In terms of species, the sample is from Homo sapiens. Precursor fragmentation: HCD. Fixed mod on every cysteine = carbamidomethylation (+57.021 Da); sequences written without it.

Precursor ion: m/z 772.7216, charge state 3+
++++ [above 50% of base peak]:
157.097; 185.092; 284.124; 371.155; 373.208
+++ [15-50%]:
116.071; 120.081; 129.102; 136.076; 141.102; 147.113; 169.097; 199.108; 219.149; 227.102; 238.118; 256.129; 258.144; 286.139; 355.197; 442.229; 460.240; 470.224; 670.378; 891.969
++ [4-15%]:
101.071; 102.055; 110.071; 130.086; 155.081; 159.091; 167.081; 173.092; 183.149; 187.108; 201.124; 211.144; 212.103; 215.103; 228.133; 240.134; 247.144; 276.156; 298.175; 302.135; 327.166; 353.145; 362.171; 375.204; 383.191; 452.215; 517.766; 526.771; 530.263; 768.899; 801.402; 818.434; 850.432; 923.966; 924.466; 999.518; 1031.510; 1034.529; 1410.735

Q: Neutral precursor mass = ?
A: 2315.143 Da, the result of (m/z minus 1.00728) times 3.

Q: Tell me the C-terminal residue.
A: Lysine, K.

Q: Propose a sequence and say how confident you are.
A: SPADVFVQWM(ox)QRGQPLSPEK - 0.99

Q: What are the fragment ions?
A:
147.113,y1
276.156,y2
373.208,y3
187.108,y3²⁺
460.240,y4
670.378,y6
850.432,y14²⁺
923.966,y15²⁺
185.092,b2
256.129,b3
371.155,b4
470.224,b5
129.102,y1-H2O
130.086,y1-NH3
258.144,y2-H2O
355.197,y3-H2O
442.229,y4-H2O
818.434,y14-CH4SO²⁺
891.969,y15-CH4SO²⁺
167.081,b2-H2O
238.118,b3-H2O
353.145,b4-H2O
452.215,b5-H2O
157.097,a2
228.133,a3
141.102,int. PA-CO
169.097,int. PA
183.149,int. PL-CO
199.108,int. PE-CO
201.124,int. LS
211.144,int. PL
215.103,int. DV
219.149,int. VF-CO
227.102,int. PE
247.144,int. VF
284.124,int. PAD
286.139,int. ADV
298.175,int. PLS
362.171,int. DVF
375.204,int. FVQ
383.191,int. PADV
530.263,int. PADVF
101.071,immonium Q
102.055,immonium E
120.081,immonium F
159.091,immonium W
924.466,y15²⁺+i

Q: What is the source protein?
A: Immunoglobulin heavy constant mu (IGHM, P01871), residues 357 to 376.

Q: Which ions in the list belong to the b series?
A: b2, b3, b4 and b5.

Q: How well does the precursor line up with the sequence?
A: Compared with the calculated m/z (772.7196), the error amounts to +2.6 ppm.